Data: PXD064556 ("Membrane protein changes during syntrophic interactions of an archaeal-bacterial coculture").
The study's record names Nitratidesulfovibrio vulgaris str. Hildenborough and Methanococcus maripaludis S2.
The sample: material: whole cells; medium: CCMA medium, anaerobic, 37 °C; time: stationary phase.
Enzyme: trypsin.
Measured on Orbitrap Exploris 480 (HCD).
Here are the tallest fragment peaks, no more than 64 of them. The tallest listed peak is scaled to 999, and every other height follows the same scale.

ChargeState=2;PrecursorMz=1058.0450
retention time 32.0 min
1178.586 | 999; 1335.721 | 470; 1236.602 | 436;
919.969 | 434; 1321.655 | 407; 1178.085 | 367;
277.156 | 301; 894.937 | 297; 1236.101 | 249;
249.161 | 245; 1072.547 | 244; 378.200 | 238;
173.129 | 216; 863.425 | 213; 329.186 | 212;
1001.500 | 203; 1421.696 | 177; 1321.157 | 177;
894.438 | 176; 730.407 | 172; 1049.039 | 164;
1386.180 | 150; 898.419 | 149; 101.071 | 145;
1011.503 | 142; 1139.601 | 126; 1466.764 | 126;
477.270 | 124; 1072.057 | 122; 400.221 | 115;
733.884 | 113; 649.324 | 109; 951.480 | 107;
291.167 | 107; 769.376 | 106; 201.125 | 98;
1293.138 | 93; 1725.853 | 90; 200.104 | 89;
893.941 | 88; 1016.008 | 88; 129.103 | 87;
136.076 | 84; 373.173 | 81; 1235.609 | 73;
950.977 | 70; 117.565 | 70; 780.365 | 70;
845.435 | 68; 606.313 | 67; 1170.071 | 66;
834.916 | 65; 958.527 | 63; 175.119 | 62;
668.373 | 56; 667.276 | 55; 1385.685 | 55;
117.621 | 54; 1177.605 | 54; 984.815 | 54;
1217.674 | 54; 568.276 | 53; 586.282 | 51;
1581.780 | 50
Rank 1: IYLGSDMPVKIEYEVSGSK (confidence 0.99)
Molecular formula: C95H151N21O31S; Calculated monoisotopic mass: 2114.0606 Da; Share of listed intensity explained: 40%; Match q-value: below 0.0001; Source protein: DNA polymerase sliding clamp (pcn, Q6LWJ8); Residues: 221-239; Taxon: Methanococcus maripaludis; Order taken from the database: P8-V9, G17-K19
Peak identities: 1335.72: y12; 919.97: y17++; 277.16: b2; 249.16: a2; 378.20: y4; 863.43: y16++; 1001.50: y18++; 1049.04: precursor-H2O++; 898.42: y8; 1011.50: y9; 1139.60: y10; 1466.76: y13; 477.27: y5; 733.88: y13++; 649.32: b6; 291.17: y3; 769.38: y7; 1725.85: y16; 129.10: y1-H2O; 136.08: imm Y; 373.17: int. LGSD; 780.37: b7; 606.31: y6; 834.92: y15++; 1217.67: b11; 1581.78: y14
Likely also present: SIQAEGIDPDIEIPFEAPREDDAKPMQR (3+, m/z 1056.52): 175.12: y1; 201.13: b2; 329.19: b3; 400.22: b4; 586.28: b6; 730.41: y6; 845.44: y7